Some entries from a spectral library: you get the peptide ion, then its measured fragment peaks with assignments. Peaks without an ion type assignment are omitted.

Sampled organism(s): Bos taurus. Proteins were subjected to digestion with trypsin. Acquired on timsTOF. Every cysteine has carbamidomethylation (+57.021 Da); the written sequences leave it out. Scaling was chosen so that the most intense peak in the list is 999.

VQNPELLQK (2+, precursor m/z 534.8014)
258.143 100 y(2)-NH3
342.175 149 b(3)
388.256 93 y(3)
453.269 148 internal PELL
454.231 72 internal NPEL
476.760 60 y(8)-NH3^2
501.336 62 y(4)
568.263 55 b(5)
710.410 217 y(6)-NH3
727.433 999 y(6)
841.475 837 y(7)
952.510 131 y(8)-NH3
Confidence in the match: 99%